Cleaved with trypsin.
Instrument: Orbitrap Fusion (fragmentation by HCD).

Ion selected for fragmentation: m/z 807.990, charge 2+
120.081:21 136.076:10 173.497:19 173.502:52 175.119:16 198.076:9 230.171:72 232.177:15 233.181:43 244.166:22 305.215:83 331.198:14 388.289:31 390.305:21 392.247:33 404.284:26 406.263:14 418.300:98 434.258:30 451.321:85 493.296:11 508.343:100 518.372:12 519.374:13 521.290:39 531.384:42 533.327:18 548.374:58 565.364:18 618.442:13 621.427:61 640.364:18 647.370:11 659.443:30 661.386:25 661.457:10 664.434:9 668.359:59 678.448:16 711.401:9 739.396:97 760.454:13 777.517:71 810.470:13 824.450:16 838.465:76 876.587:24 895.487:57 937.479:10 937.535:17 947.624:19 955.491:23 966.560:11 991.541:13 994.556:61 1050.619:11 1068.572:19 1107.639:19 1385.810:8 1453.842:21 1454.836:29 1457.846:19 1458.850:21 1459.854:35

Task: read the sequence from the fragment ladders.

Neutral precursor mass: 1613.965 Da, from m/z 807.990 at charge 2+.

Series: y; read from: C-terminus; start: water plus a proton (19.018):
y1 451.321: +432.303 = K(+304.21)
y2 508.343: +57.022 = G
y3 621.427: +113.084 = L/I
y? 777.517: +156.090 = possibly R, or G + V (order not shown)
y? 876.587: +99.070 = V
y? 947.624: +71.037 = A
From the final y ion to the full peptide (MH+): 667.35 = a gap, left open

Series: b; read from: N-terminus; start: a proton (1.007):
b1 392.247: +391.240 = S with the terminal +304.21
b2 521.290: +129.043 = E
b3 668.359: +147.069 = F
b4 739.396: +71.037 = A
b5 838.465: +99.069 = V
b6 895.487: +57.022 = G
b7 994.556: +99.069 = V
b8 1107.639: +113.083 = L/I
Gap between the last b ion and the whole peptide (MH+, less water): 489.32 = possibly G + K(+304.21) (order not shown)

The matching sequence is (tmtpro)-SEFAVGVIGK(tmtpro), which has a calculated mass of 1613.964 Da. The ladders do not distinguish L from I.

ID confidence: 99%
Assigned peaks: 451.321 (y1), 508.343 (y2), 621.427 (y3), 777.517 (y5), 876.587 (y6), 947.624 (y7), 392.247 (b1), 521.290 (b2), 668.359 (b3), 739.396 (b4), 838.465 (b5), 895.487 (b6), 994.556 (b7), 1107.639 (b8), 493.296 (a2), 640.364 (a3), 711.401 (a4), 810.470 (a5), 966.560 (a7), 120.081 (Imm-F), 305.215 (tag ion)